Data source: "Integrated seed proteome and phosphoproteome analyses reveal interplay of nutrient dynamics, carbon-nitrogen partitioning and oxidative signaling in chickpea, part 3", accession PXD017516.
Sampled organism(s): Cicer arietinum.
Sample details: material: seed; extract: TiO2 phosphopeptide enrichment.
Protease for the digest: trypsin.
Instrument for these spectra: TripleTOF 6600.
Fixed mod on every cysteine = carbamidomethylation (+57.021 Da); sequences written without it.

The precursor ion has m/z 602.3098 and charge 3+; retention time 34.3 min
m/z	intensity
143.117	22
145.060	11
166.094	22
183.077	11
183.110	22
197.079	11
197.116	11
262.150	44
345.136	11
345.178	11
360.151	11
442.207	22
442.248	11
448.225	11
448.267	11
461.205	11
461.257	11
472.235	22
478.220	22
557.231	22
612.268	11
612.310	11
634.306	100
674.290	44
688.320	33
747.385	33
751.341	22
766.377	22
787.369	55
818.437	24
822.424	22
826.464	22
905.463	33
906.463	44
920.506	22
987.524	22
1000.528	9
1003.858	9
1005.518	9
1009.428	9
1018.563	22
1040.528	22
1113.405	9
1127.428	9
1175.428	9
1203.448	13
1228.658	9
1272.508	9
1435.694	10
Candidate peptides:
1. VAEATSDILSAIGVDESK (0.99)
Mods: none
Molecular formula: C76H129N19O31
Mass error: -1.4 ppm
Organism: Cicer arietinum
Precursor neutral mass: 1803.908 Da
Residues the ladder does not order: V1-T5, S6-D7, D15-K18
Peaks accounted for:
ion	m/z
a2	143.117
y3-H2O	345.178
b5	472.235
y4	478.220
y6	634.306
b7	674.290
y7	747.385
b8	787.369
y8	818.437
y9	905.463
y10-H2O	1000.528
b11-H2O	1040.528
b13	1228.658